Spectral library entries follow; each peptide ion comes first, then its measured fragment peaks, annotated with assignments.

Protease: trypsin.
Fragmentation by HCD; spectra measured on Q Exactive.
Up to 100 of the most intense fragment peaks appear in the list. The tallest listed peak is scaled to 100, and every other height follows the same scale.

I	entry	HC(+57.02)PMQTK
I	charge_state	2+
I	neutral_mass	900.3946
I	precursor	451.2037
        Peak      peak_mz       Height          ion
===================================================
           1        63.79           14
           2        63.79            6
           3        63.80            6
           4        70.07           13   P immonium
           5        72.08            7
           6        74.06           17   T immonium
           7        83.06            6
           8        84.04           10 Q-NH3 immonium
           9        84.08           22 K-NH3 immonium
          10        86.07           10
          11        86.10            9
          12        87.06            3
          13        87.08           17
          14        96.77            5
          15       100.08            8
          16       101.07           12   Q immonium
          17       104.05            6   M immonium
          18       110.07          100   H immonium
          19       112.09            7
          20       120.08            7
          21       127.09            6
          22       129.10           39       y1-H2O
          23       130.09           14       y1-NH3
          24       132.08            5
          25       133.04            2 C(cam) immonium
          26       138.07            6
          27       145.10           15
          28       147.11           25           y1
          29       155.08            9
          30       155.09           38
          31       157.13            2
          32       158.09            9
          33       159.08            2
          34       171.08            3
          35       173.09           13
          36       175.12           37
          37       175.13            2
          38       179.05            3
          39       191.09            3
          40       198.09            3
          41       203.08            2
          42       204.13            3
          43       214.64            2
          44       217.08            2
          45       219.08            3
          46       225.60            8
          47       229.10            3
          48       230.15            6       y2-H2O
          49       243.11            3
          50       248.16           16           y2
          51       250.08            9
          52       270.10            7           a2
          53       279.10            2
          54       281.07           12
          55       286.15            7
          56       287.13            2
          57       298.10           64           b2
          58       357.16            8     int. PMQ
          59       358.21            3       y3-H2O
          60       359.19            3       y3-NH3
          61       365.19            2
          62       376.22            6           y3
          63       383.17            2
          64       389.13            2 int. C(+57.02)PM
          65       391.62            6
          66       394.70           16
          67       400.62            6
          68       402.25            2
          69       406.73            3
          70       410.22            2
          71       413.21            2
          72       415.21            7
          73       416.20            2
          74       418.73            3
          75       422.62            3
          76       429.61            2
          77       434.20            2
          78       435.20            2
          79       440.08            3
          80       441.73            7
          81       442.72            6
          82       443.70            8
          83       507.26            6           y4
          84       509.10            9
          85       517.18            2 int. C(+57.02)PMQ
          86       526.19            8           b4
          87       543.21            6
          88       561.20            3
          89       586.30            3       y5-H2O
          90       588.31            3
          91       604.31           57           y5
          92       641.32            2
          93       654.24            5           b5
          94       659.34            7
          95       716.37            2
          96       728.36           17
          97       746.33            5       y6-H2O
          98       747.31            3       y6-NH3
          99       764.34           19           y6
         100       772.20            5
Confidence: confident, 99%

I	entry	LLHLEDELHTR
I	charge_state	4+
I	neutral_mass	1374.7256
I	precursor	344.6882
        Peak      peak_mz       Height          ion
===================================================
           1        96.77           10
           2       101.07            2
           3       102.05           14   E immonium
           4       110.07            2
           5       110.07           77   H immonium
           6       110.08            1
           7       115.09            1
           8       120.08           14
           9       129.10           14
          10       130.06            7
          11       130.09           10
          12       138.07            4
          13       144.10            1
          14       147.11           18
          15       158.09            2       y1-NH3
          16       159.09            2
          17       166.06           38
          18       166.08            4
          19       175.12           22           y1
          20       178.13            8
          21       182.62            2        b3 2+
          22       187.11            2
          23       187.14            5
          24       198.11            8    y3-H2O 2+
          25       199.18            5           a2
          26       201.12            2
          27       207.12           30        y3 2+
          28       215.14           23   int. LE-CO
          29       217.08            2   int. ED-CO
          30       223.15           28   int. LH-CO
          31       227.07            4  int. ED-H2O
          32       230.16            2    b4-H2O 2+
          33       234.12           20
          34       243.13           11      int. LE
          35       245.07            5      int. ED
          36       251.15           69      int. LH
          37       251.18            1
          38       254.65            2    y4-H2O 2+
          39       258.15            2       y2-H2O
          40       259.14            2       y2-NH3
          41       260.20           11
          42       263.66           24        y4 2+
          43       270.12            3
          44       276.17           36           y2
          45       276.19            2
          46       287.15            1
          47       295.12            2
          48       300.17            2
          49       309.16           10
          50       313.13            5
          51       314.15            5
          52       319.17           12    y5-H2O 2+
          53       323.16            7
          54       326.19            1
          55       327.17            2
          56       328.18            6        y5 2+
          57       335.21           15
          58       358.16            6     int. LED
          59       364.23           16           b3
          60       369.18            2
          61       373.22            1
          62       373.28            3
          63       377.86           20
          64       380.19            2     int. HLE
          65       383.81            2
          66       383.86          100        y9 3+
          67       385.69           13        y6 2+
          68       395.21            2       y3-H2O
          69       409.88            5
          70       410.21            6
          71       413.22           52           y3
          72       415.55           10
          73       421.55           42       y10 3+
          74       432.20            6
          75       441.21           17    y7-H2O 2+
          76       450.21           14        y7 2+
          77       480.25            2
          78       487.20            2    int. LEDE
          79       488.74            3
          80       493.27            4    int. LHLE
          81       495.22           10    int. HLED
          82       497.75            8    y8-H2O 2+
          83       506.75           35        y8 2+
          84       526.31           17           y4
          85       531.26            2
          86       559.36            2
          87       566.78            2
          88       575.28           11        y9 2+
          89       608.30            7
          90       624.26           11
          91       637.33            1       y5-H2O
          92       655.35            8           y5
          93       709.34            2
          94       719.33            2
          95       737.34           19
          96       752.37            2       y6-H2O
          97       770.37           28           y6
          98       850.42            2           b7
          99       881.41            2       y7-H2O
         100       899.42           16           y7
Confidence: confident, 99%

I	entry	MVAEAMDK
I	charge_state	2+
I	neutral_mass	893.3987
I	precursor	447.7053
        Peak      peak_mz       Height          ion
===================================================
           1        63.79            7
           2        63.79            6
           3        63.80            4
           4        70.07            6
           5        72.08           14   V immonium
           6        73.81            1
           7        73.81            2
           8        74.06            6
           9        84.04            2 E-H2O immonium
          10        84.08            9 K-NH3 immonium
          11        86.10           10
          12        96.77            3
          13       100.08            2
          14       101.07            1
          15       104.05           41   M immonium
          16       110.07            9
          17       120.08            8
          18       127.09            2
          19       129.10           14       y1-H2O
          20       130.09            4       y1-NH3
          21       136.07            3
          22       143.12            3   int. VA-CO
          23       145.10            5
          24       147.11            9           y1
          25       155.12            1
          26       158.10           27
          27       171.11            4      int. VA
          28       173.09            5   int. AE-CO
          29       175.12            7
          30       197.13            1
          31       201.09            7      int. AE
          32       203.12          100           a2
          33       205.12            1
          34       215.14            1
          35       226.12            2
          36       231.12           20           b2
          37       244.13            1       y2-H2O
          38       262.14           14           y2
          39       272.12            9     int. AEA
          40       275.17            1
          41       281.64           11
          42       285.13            1
          43       302.15            2           b3
          44       318.11            4     int. AMD
          45       355.17            9
          46       393.18            9           y3
          47       403.16            1    int. AEAM
          48       412.68            1
          49       417.21            4
          50       425.21           11
          51       433.21            2
          52       438.72            2
          53       439.19            1     p-NH3 2+
          54       464.21           18           y4
          55       562.27            5
          56       575.24            1       y5-H2O
          57       593.26            7           y5
          58       653.29            1
          59       664.29           60           y6
          60       720.36            1
          61       721.36            1
          62       763.36           14           y7
          63       876.32            1
Confidence: confident, 99%

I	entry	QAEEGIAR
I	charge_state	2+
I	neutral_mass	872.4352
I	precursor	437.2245
        Peak      peak_mz       Height          ion
===================================================
           1        63.60           15
           2        70.07           12
           3        72.08           15
           4        74.06            6
           5        83.06            2
           6        84.04           15 E-H2O immonium
           7        84.08           12
           8        86.10           36 L/I immonium
           9        96.77            2
          10        96.78            2
          11       101.07           11           a1
          12       102.05           26   E immonium
          13       105.07            1
          14       110.07           12
          15       115.09            1
          16       120.08            4
          17       127.09            1
          18       129.07            1
          19       129.10           13
          20       130.05            6
          21       130.09            2
          22       131.08            4
          23       136.08            1
          24       141.10            2
          25       143.12            5   int. GI-CO
          26       147.11            6
          27       148.06            4
          28       154.10           11
          29       155.08           22
          30       157.06            1
          31       158.09            2       y1-NH3
          32       159.08            2
          33       169.10            4
          34       171.08            2
          35       171.11            2      int. GI
          36       172.11            7           a2
          37       173.13            1
          38       175.12           32           y1
          39       182.09           13       b2-H2O
          40       183.08           18       b2-NH3
          41       189.09            9
          42       200.10            5           b2
          43       201.09            1      int. AE
          44       201.12            1
          45       213.08            2
          46       217.08            4
          47       223.15            7
          48       227.11            1
          49       229.13            2       y2-NH3
          50       240.13            1
          51       241.08           11  int. EE-H2O
          52       246.15           27           y2
          53       251.15            4
          54       259.09            6      int. EE
          55       260.20            2
          56       284.12            4
          57       286.66            2
          58       290.08            1
          59       298.10            5
          60       309.67            1
          61       311.13            2       b3-H2O
          62       312.12            8       b3-NH3
          63       322.19            6
          64       329.14            2           b3
          65       329.20           16
          66       330.17            2
          67       337.67            6        y6 2+
          68       358.18            1
          69       359.24            5           y3
          70       365.18            1
          71       383.19            2
          72       416.21            2
          73       416.26           40           y4
          74       419.21            2
          75       428.22          100     p-H2O 2+
          76       440.18            1       b4-H2O
          77       462.26            2
          78       473.76            1
          79       487.22            7
          80       489.30            2
          81       498.19            1
          82       515.21            4           b5
          83       519.26            2
          84       527.29            6       y5-H2O
          85       545.30           20           y5
          86       554.34            2
          87       600.31            4
          88       616.29            2
          89       617.33            2
          90       618.34            6
          91       622.34            6
          92       638.32            1
          93       656.34            8       y6-H2O
          94       657.38            6
          95       659.32            2
          96       674.34           24           y6
          97       681.31            1
          98       728.37            1
          99       735.42            2
         100       745.38            5           y7
Confidence: confident, 99%